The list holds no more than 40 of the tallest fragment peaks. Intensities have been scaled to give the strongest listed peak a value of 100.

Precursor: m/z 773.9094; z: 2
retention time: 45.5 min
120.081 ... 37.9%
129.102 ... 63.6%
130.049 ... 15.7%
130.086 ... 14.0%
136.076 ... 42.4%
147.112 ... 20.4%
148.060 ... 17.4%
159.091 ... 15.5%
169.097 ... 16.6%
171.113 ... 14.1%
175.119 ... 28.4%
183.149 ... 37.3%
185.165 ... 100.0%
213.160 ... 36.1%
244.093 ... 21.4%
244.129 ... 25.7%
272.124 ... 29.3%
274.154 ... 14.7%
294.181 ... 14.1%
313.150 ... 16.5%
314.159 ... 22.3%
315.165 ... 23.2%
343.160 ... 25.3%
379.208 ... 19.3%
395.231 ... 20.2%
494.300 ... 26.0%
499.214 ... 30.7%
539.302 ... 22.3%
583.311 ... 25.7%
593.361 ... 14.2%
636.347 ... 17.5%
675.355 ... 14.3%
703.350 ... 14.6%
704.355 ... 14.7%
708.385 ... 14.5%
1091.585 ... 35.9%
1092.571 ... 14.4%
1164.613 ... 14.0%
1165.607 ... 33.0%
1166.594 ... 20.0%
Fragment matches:
120.081 → immonium F
129.102 → y1-H2O
130.086 → y1-NH3
147.112 → y1
185.165 → a2
213.160 → b2
244.093 → internal-GDA
272.124 → internal-VGD
294.181 → y2
313.150 → internal-PSQ
343.160 → internal-VGDA
395.231 → y3
494.300 → y4
499.214 → internal-PSQAD
593.361 → y5
708.385 → y6
1091.585 → y10
Putative peptide: IVGDAPSQADVVTFK 99%
Modified residues: none; Formula: C69H111N17O23; Intensity explained: 52%; Bonds covered: 8 of 14; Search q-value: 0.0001; Neutral mass: 1545.804 Da

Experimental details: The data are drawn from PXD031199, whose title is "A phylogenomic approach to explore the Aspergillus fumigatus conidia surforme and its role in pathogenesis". Sample conditions: material: conidial surface peptides (trypsin shaving); medium: potato dextrose agar. The sample was digested using trypsin. The spectra were recorded on Q Exactive HF.